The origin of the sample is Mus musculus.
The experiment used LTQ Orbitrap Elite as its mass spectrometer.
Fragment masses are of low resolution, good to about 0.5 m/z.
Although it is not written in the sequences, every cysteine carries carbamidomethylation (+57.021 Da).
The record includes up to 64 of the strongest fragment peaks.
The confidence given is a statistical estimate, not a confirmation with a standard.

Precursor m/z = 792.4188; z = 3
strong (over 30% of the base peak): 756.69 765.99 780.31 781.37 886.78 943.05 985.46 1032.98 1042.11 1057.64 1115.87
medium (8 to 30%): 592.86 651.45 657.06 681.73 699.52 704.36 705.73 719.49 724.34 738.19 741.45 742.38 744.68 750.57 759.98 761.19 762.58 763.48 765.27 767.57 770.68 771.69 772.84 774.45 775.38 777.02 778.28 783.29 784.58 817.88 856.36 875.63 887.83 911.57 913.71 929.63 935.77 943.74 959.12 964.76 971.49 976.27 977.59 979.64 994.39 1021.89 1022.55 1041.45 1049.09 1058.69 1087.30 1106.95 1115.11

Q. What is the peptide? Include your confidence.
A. CTAGTLHNLSHHREGLLAIFK 99%

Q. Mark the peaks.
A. y(13)++ (761.19), y(14)++ (817.88), y(15)++ (886.78), y(16)++ (943.05), y(19)++ (1057.64), b(7) (741.45), b(18)++ (985.46), b(20)++ (1115.11), y(6) or y(12)++ (704.36)

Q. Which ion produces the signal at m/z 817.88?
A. m/z 817.88 is identified as y(14)++, representing the last 14 residues (NLSHHREGLLAIFK), charge 2+.

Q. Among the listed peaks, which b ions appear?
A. b7, b18 and b20.

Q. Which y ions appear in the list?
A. y13, y14, y15, y16 and y19.

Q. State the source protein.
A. Catenin beta-1 (Ctnnb1, Q02248), residues 213 to 233.